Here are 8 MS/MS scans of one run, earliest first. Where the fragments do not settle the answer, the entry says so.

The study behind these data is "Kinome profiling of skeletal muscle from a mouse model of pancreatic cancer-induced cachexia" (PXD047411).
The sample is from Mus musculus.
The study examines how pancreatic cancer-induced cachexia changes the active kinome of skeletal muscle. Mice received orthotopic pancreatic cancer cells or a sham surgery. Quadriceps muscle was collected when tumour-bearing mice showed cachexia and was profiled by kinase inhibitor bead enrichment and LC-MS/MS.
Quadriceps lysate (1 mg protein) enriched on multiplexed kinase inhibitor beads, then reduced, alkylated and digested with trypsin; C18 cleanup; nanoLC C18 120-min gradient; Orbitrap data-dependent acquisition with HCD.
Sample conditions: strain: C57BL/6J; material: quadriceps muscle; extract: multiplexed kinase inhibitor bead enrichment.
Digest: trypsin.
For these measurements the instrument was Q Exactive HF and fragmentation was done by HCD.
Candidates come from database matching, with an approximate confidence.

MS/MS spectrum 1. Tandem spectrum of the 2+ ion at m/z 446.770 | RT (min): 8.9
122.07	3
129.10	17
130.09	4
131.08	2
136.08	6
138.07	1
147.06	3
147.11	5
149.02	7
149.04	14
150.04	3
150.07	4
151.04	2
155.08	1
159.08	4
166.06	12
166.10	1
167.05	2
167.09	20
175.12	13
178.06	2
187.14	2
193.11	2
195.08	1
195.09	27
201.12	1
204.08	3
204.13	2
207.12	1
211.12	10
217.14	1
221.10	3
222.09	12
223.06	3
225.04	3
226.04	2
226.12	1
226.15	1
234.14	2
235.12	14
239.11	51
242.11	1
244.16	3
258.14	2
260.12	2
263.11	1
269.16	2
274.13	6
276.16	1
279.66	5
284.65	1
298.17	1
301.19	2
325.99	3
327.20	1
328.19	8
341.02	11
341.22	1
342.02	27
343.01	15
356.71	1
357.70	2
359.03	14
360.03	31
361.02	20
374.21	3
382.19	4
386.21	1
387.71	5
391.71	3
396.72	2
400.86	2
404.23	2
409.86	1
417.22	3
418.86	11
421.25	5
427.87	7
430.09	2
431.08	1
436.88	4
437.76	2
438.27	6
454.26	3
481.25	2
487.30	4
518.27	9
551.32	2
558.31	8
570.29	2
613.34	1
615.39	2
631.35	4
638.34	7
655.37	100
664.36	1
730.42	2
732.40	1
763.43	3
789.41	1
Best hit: KPEVPPPK selected as M+1
Conf.: favoured, 70%
Measured neutral mass: 891.525 Da (M+1 peak)
Assigned peaks:
147.11	y1 +K
244.16	y2 +P
341.22	y3 +P
438.27	y4 +P
763.43	y7 +PEV
226.15	b2 +KP
454.26	b4 +EV
551.32	b5 +P
276.16	b5²⁺
129.10	y1-H2O
130.09	y1-NH3
327.20	a3
437.76	parent-NH3²⁺

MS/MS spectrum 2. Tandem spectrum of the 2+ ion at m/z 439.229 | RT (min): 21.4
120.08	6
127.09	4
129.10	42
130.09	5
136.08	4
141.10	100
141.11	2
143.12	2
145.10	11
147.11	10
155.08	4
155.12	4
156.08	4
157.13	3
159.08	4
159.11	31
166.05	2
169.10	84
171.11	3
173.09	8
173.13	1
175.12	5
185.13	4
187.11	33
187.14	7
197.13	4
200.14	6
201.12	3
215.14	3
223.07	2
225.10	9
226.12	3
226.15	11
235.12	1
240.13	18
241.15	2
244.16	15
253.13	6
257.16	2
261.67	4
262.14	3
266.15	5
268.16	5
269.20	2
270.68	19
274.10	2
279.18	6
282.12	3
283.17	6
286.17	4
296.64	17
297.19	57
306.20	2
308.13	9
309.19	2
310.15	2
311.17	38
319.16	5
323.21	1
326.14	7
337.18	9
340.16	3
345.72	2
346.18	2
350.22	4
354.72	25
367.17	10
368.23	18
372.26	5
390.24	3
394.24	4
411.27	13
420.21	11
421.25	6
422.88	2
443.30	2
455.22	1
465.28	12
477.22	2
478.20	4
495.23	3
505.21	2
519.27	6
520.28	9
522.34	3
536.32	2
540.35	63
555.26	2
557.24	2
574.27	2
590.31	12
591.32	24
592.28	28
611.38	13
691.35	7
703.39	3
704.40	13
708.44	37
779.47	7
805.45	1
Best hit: SVVPQGGPH
Conf.: secure, 99%
Explained intensity: 23%
Source protein: Basement membrane-specific heparan sulfate proteoglycan core protein (Hspg2, Q05793)
Measured neutral mass: 876.443 Da
Residues the ladder does not order: S1-V2
Assigned peaks:
156.08	y1 +H
253.13	y2 +P
310.15	y3 +G
367.17	y4 +G
495.23	y5 +Q
592.28	y6 +P
296.64	y6²⁺
691.35	y7 +V
346.18	y7²⁺
187.11	b2 +SV
286.17	b3 +V
235.12	y2-H2O
478.20	y5-NH3
169.10	b2-H2O
268.16	b3-H2O
159.11	a2
340.16	internal-PQGG

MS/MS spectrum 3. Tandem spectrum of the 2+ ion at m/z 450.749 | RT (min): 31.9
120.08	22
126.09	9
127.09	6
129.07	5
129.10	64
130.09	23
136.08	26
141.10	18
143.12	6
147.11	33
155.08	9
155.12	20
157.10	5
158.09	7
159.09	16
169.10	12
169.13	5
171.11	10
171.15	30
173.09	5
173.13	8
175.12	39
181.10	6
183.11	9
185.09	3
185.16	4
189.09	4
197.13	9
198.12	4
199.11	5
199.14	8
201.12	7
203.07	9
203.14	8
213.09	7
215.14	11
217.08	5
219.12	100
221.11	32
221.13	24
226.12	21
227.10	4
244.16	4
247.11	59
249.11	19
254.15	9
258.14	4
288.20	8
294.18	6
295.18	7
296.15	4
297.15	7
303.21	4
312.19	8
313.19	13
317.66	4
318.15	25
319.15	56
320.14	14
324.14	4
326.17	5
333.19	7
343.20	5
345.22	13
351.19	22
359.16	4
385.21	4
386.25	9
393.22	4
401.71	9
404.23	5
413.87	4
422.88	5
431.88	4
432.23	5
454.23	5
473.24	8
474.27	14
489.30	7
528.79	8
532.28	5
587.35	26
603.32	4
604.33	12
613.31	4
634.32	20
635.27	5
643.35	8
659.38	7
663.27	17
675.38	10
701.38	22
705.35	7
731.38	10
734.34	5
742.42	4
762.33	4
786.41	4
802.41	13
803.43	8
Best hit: PQATVAWK
Conf.: favoured, 75%
Measured neutral mass: 899.483 Da
Assigned peaks:
147.11	y1 +K
333.19	y2 +W
404.23	y3 +A
675.38	y6 +ATV
226.12	b2 +PQ
297.15	b3 +A
129.10	y1-H2O
130.09	y1-NH3
786.41	y7-NH3
393.22	y7-H2O²⁺
198.12	a2
159.09	immonium W

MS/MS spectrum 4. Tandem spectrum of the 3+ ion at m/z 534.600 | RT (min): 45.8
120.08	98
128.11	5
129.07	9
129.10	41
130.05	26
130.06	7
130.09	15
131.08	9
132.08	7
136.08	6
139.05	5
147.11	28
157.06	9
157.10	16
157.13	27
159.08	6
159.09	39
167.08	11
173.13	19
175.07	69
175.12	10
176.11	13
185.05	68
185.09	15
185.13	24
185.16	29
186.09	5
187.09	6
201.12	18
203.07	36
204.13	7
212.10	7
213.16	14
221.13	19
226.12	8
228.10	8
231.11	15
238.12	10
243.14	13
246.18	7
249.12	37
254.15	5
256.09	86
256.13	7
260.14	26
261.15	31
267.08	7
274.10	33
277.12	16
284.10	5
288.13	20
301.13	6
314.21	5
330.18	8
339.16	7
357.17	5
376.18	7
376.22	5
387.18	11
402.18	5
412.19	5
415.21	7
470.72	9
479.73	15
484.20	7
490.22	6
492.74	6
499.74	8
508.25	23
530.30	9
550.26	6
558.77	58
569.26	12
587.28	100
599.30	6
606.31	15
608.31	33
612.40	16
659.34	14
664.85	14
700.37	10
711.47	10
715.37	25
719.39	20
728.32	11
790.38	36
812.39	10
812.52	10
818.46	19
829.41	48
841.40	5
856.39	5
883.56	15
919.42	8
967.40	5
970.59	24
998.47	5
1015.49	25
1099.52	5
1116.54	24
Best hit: DSALVTWNKPNDGGK
Conf.: secure, 99%
Explained intensity: 62%
Source protein: Titin (Ttn, A2ASS6)
Measured neutral mass: 1600.778 Da
Residues the ladder does not order: D1-S2
Assigned peaks:
147.11	y1 +K
204.13	y2 +G
261.15	y3 +G
131.08	y3²⁺
376.18	y4 +D
490.22	y5 +N
587.28	y6 +P
715.37	y7 +K
829.41	y8 +N
415.21	y8²⁺
1015.49	y9 +W
508.25	y9²⁺
1116.54	y10 +T
558.77	y10²⁺
608.31	y11²⁺ +V
664.85	y12²⁺ +L
700.37	y13²⁺ +A
203.07	b2 +DS
274.10	b3 +A
387.18	b4 +L
129.10	y1-H2O
130.09	y1-NH3
243.14	y3-H2O
569.26	y6-H2O
812.39	y8-NH3
998.47	y9-NH3
499.74	y9-NH3²⁺
1099.52	y10-NH3
550.26	y10-NH3²⁺
599.30	y11-H2O²⁺
185.05	b2-H2O
256.09	b3-H2O
175.07	a2
157.13	internal-AL-CO
159.08	internal-SA
173.13	internal-VT-CO
185.13	internal-AL
185.16	internal-LV-CO
201.12	internal-VT
212.10	internal-PN
213.16	internal-LV
260.14	internal-TW-CO
288.13	internal-TW
301.13	internal-WN
314.21	internal-LVT
402.18	internal-TWN
159.09	immonium W

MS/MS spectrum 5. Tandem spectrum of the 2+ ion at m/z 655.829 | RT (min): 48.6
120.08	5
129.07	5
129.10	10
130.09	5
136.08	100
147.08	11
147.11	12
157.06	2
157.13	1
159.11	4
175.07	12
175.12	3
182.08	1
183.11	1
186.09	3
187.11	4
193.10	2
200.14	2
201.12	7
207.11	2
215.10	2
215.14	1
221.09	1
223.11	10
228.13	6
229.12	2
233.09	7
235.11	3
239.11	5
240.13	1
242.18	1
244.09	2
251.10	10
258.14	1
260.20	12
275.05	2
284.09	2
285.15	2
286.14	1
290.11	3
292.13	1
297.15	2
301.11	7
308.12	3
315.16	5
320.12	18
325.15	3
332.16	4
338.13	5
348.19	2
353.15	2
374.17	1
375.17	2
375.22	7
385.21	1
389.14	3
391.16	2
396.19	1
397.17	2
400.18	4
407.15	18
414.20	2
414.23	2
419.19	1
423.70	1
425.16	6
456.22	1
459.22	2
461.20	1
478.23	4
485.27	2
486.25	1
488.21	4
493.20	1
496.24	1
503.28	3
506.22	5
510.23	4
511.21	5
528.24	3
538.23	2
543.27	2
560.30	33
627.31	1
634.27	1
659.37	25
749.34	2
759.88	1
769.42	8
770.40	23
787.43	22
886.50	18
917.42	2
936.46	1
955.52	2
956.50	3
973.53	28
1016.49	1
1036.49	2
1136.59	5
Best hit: SSYSVQVGQDLK
Conf.: secure, 99%
Explained intensity: 82%
Measured neutral mass: 1309.643 Da
Residues the ladder does not order: none
Assigned peaks:
147.11	y1 +K
260.20	y2 +L
375.22	y3 +D
503.28	y4 +Q
560.30	y5 +G
659.37	y6 +V
787.43	y7 +Q
886.50	y8 +V
973.53	y9 +S
1136.59	y10 +Y
175.07	b2 +SS
338.13	b3 +Y
425.16	b4 +S
129.10	y1-H2O
130.09	y1-NH3
242.18	y2-H2O
485.27	y4-H2O
486.25	y4-NH3
543.27	y5-NH3
769.42	y7-H2O
770.40	y7-NH3
385.21	y7-H2O²⁺
955.52	y9-H2O
956.50	y9-NH3
157.06	b2-H2O
320.12	b3-H2O
407.15	b4-H2O
506.22	b5-H2O
147.08	a2
397.17	a4
159.11	internal-SV-CO
186.09	internal-GQ
187.11	internal-SV
200.14	internal-VQ-CO
201.12	internal-DL-CO
223.11	internal-SY-CO
228.13	internal-VQ
229.12	internal-DL
233.09	internal-SY-H2O
244.09	internal-QD
251.10	internal-SY
285.15	internal-QVG
297.15	internal-SVQ-H2O
301.11	internal-GQD
315.16	internal-SVQ
400.18	internal-VGQD
414.20	internal-GQDL
414.23	internal-SVQV
478.23	internal-YSVQ
136.08	immonium Y

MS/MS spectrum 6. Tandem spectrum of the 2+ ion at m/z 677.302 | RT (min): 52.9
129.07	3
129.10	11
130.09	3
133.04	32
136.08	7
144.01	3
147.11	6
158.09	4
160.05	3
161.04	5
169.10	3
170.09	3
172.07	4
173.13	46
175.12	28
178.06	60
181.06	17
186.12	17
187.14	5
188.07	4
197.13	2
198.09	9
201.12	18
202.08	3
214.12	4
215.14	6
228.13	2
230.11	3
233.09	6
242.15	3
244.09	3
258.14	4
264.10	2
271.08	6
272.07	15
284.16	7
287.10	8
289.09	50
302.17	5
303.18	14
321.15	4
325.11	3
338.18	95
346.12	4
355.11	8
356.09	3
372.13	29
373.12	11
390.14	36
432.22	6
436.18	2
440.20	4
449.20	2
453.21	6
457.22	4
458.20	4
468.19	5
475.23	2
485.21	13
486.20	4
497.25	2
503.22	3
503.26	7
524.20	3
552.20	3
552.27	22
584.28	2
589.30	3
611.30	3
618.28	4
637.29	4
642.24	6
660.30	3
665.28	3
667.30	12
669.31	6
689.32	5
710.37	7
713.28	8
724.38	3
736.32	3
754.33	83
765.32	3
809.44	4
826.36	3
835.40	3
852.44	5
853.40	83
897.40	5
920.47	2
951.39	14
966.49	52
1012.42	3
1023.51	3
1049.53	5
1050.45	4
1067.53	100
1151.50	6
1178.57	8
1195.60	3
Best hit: unassigned
Measured neutral mass: 1352.589 Da

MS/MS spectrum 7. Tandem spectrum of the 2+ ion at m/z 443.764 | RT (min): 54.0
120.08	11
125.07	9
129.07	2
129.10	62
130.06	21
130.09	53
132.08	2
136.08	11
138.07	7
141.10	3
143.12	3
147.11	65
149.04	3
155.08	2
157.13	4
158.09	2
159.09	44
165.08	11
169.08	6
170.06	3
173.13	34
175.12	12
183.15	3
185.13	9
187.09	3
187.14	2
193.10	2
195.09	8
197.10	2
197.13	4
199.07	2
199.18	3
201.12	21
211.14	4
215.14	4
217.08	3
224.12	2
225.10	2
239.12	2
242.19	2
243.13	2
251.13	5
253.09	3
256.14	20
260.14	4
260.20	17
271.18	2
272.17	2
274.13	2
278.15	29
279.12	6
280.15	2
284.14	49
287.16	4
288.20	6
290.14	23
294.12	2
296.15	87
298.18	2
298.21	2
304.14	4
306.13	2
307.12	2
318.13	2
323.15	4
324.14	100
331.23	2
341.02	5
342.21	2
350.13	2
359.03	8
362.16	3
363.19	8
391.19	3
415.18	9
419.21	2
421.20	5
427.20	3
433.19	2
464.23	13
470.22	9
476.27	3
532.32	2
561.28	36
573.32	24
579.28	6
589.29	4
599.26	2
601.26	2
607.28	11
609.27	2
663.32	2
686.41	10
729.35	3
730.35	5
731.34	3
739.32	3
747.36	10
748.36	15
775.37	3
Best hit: SLLPLSEK
Conf.: uncertain, 60%
Alternatives: LSLPTDLK [outside chance, 35%]
The evidence is split between these peptides.
Measured neutral mass: 885.513 Da
Assigned peaks (top candidate):
147.11	y1 +K
363.19	y3 +SE
476.27	y4 +L
573.32	y5 +P
287.16	y5²⁺
686.41	y6 +L
201.12	b2 +SL
129.10	y1-H2O
130.09	y1-NH3
173.13	a2
298.18	internal-PLS

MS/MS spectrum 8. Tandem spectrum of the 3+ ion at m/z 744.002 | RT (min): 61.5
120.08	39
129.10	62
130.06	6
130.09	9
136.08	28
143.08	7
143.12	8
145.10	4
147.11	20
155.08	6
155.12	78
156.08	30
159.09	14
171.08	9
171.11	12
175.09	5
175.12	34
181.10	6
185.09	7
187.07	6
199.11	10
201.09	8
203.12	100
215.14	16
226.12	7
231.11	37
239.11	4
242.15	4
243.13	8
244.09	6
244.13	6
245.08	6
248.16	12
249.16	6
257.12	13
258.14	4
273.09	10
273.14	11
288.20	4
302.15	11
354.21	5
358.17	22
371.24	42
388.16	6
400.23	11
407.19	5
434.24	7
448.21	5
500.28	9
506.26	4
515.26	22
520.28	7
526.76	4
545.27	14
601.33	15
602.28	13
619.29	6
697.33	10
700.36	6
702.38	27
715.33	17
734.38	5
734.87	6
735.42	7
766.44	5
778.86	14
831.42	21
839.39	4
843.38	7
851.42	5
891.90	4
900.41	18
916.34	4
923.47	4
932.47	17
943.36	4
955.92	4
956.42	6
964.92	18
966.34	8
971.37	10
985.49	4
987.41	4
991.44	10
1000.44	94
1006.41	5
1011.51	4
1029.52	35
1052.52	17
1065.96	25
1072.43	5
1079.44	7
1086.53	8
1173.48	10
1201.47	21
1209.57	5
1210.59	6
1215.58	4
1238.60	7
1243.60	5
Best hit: not identified
Measured neutral mass: 2228.984 Da